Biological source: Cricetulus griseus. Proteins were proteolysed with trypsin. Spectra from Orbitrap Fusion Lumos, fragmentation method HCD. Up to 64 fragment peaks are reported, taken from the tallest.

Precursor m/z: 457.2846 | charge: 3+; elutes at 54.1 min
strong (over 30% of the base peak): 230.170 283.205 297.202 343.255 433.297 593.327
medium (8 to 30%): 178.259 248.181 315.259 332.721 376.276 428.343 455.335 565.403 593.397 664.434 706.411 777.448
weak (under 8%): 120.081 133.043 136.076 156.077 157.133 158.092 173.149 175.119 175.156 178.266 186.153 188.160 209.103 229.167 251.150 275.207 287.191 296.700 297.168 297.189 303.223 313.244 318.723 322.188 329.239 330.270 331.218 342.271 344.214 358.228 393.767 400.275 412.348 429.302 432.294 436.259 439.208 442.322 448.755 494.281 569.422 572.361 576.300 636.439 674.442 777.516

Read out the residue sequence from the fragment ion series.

From precursor m/z 457.2846 and charge 3+, the neutral mass comes to 1368.832 Da.

Take water plus a proton (19.018) as the start and read the y series from the C-terminus:
y1 376.276: +357.258 = K(+229.16)
y2 433.297: +57.021 = G
y3 593.327: +160.030 = C(+57.02)
y4 706.411: +113.084 = L/I
y5 777.448: +71.037 = A
From the last y ion to the whole peptide (MH+): 592.39 = an open gap

b ladder, starting at 1.007 for a proton, read from the N-terminus:
b1 343.255: +342.248 = L/I with the terminal +229.16
b3 593.397: +250.142 = perhaps H + L/I (order unknown)
b4 664.434: +71.037 = A
b5 777.516: +113.082 = L/I
From the last b ion to the whole peptide (MH+, less water): 574.31 = an open gap

From these steps alone: (tmt)-L{250.142}ALC(cam)GK(tmt). Read L as L or I.

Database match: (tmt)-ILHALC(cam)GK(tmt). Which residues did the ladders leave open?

- LH: calculated 250.143, observed 250.142
Whole peptide: calculated 1368.832 Da, measured 1368.832.

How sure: secure
Matched peaks: 133.043 (imm. C(cam)), 209.103 (int. HA), 230.170 (cleaved tag), 251.150 (int. LH), 297.168 (y3++), 297.202 (b3++), 315.259 (a1), 322.188 (int. LHA), 332.721 (b4++), 343.255 (b1), 376.276 (y1), 428.343 (a2), 433.297 (y2), 565.403 (a3), 576.300 (y3-NH3), 593.327 (y3), 593.397 (b3), 636.439 (a4), 664.434 (b4), 706.411 (y4), 777.448 (y5), 777.516 (b5)